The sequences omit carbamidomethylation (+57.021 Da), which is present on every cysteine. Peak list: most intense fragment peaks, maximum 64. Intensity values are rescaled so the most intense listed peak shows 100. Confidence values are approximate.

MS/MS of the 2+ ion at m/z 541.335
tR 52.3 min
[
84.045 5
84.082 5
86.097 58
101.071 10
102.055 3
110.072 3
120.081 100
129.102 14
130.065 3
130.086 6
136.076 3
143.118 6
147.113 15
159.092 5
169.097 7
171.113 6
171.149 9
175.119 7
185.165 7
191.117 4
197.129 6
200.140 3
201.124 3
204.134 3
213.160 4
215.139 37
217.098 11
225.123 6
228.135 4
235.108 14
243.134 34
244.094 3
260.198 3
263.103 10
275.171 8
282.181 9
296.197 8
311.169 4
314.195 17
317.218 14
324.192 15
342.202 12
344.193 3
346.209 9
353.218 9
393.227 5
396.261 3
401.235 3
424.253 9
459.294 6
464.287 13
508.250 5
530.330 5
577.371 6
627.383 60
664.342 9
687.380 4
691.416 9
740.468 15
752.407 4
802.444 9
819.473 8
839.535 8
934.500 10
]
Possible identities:
- ELVLPALAAGK (0.99)
Chemical formula: C50H88N12O14
Calculated monoisotopic mass: 1080.6543 Da
Bond coverage: 9 of 10
Source protein: Oxidoreductase (FRAAL3015, Q0RLE5)
Residues: 99-109
Residues the ladder does not order: E1-L2
Peak assignments:
84.045 → imm E-H2O
84.082 → imm K-NH3
86.097 → imm L/I
102.055 → a1
129.102 → y1-H2O
130.086 → y1-NH3
147.113 → y1
169.097 → internal PA
185.165 → internal LV-CO
204.134 → y2
213.160 → internal LV
215.139 → a2
225.123 → b2-H2O
243.134 → b2
275.171 → y3
282.181 → internal LPA
314.195 → y7^2+
324.192 → b3-H2O
342.202 → b3
346.209 → y4
353.218 → internal PALA
424.253 → internal PALAA
459.294 → y5
530.330 → y6
627.383 → y7
740.468 → y8
839.535 → y9
Further peaks fit a co-eluting peptide: FDQNLFGLK [z=2] - y2 260.198, b2 263.103, y3 317.218, y4 464.287, y5 577.371, y6 691.416, y7 819.473, y8 934.500

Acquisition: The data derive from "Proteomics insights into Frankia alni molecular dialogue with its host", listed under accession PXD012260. Sample source (organism): Frankia alni ACN14a. Proteomic profiling of the nitrogen-fixing actinobacterium Frankia alni ACN14a to define proteins involved in its molecular dialogue with its actinorhizal plant host. Experimental condition: strain: ACN14a. Digestion: trypsin. MS instrument: Q Exactive.